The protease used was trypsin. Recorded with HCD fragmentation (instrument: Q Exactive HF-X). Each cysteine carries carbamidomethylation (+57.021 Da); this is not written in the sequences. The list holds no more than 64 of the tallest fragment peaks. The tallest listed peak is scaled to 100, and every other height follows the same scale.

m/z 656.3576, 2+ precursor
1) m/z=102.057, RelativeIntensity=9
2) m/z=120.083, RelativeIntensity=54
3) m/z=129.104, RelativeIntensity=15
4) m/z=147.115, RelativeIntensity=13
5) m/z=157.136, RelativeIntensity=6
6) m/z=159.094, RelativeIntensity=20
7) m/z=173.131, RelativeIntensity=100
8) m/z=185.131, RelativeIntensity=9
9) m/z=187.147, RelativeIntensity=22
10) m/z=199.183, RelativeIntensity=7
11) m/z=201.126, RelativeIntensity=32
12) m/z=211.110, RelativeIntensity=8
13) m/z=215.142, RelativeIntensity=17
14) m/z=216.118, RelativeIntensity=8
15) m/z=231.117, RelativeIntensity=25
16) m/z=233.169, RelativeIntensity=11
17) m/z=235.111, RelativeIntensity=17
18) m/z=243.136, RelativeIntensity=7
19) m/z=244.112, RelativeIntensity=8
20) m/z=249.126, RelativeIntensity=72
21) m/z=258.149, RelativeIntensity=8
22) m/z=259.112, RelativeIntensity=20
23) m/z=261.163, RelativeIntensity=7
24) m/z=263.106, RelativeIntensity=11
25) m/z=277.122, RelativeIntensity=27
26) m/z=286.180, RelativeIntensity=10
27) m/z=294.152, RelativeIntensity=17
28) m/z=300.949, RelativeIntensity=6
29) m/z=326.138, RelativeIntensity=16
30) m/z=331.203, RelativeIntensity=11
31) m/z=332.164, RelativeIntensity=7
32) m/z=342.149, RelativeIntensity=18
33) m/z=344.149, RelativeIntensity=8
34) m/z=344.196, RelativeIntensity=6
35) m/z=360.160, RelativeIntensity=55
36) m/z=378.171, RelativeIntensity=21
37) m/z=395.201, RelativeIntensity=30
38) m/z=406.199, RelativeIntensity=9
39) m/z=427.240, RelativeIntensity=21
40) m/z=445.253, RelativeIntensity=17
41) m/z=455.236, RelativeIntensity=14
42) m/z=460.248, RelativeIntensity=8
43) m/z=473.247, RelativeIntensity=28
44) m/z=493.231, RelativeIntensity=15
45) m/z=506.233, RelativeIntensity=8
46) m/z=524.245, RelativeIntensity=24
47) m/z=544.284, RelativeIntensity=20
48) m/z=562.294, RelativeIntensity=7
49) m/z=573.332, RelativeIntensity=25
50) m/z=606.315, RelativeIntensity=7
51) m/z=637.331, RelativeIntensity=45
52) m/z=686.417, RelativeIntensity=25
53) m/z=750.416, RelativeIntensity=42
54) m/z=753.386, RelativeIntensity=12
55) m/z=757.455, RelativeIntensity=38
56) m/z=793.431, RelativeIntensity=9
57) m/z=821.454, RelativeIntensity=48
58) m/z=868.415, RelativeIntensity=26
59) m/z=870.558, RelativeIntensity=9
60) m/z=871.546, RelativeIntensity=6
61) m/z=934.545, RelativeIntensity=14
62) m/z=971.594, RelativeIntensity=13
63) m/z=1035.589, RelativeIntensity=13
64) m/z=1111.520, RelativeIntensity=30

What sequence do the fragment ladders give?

Precursor m/z 656.3576 at 2+ works out to 1310.701 Da neutral mass.

Reading from the C-terminal end, the y series starts at water plus a proton (19.018):
y1 147.115: +128.097 = K
y2 294.152: +147.037 = M(+15.99)
y3 395.201: +101.049 = T
y4 524.245: +129.044 = E
y5 637.331: +113.086 = L/I
y6 750.416: +113.085 = L/I
y7 821.454: +71.038 = A
y8 934.545: +113.091 = L/I
y9 1035.589: +101.044 = T
Taking the last y ion from MH+ leaves 276.12 = a gap, perhaps E + F

Reading the b ions from the N-terminus, with a proton (1.007) as the start:
b2 277.122: +276.115 = a gap, perhaps E + F
b3 378.171: +101.049 = T
b5 562.294: +184.123 = a gap, perhaps A + L/I

Putting the steps together: [gap 276.115]TLALLETM[Oxidation]K. This is not a full sequence. L = Leu or Ile.

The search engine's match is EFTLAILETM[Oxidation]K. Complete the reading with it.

- EF: calculated 276.111, observed 276.115
Its calculated mass is 1310.679 Da, and the precursor gives 1310.701.

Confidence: almost certain
Identified fragments:
102.057: a1+
120.083: imm(F)
129.104: y1-H2O+
147.115: y1+
157.136: LA-CO internal
185.131: LA internal
187.147: TL-CO internal
215.142: TL internal
243.136: LE internal
249.126: a2+
259.112: b2-H2O+
277.122: b2+
286.180: TLA internal
294.152: y2+
331.203: y3-CH4SO+
360.160: b3-H2O+
378.171: b3+
395.201: y3+
460.248: y4-CH4SO+
473.247: b4-H2O+
506.233: y4-H2O+
524.245: y4+
544.284: b5-H2O+
562.294: b5+
573.332: y5-CH4SO+
637.331: y5+
686.417: y6-CH4SO+
750.416: y6+
757.455: y7-CH4SO+
821.454: y7+
934.545: y8+
971.594: y9-CH4SO+
1035.589: y9+
Likely co-fragmented peptide: SLGWDFLSSGDK (2+, m/z 656.32): b2+ 201.126, b3+ 258.149, y4+ 406.199, y5+ 493.231, y6+ 606.315, y7+ 753.386, y8+ 868.415, y10+ 1111.520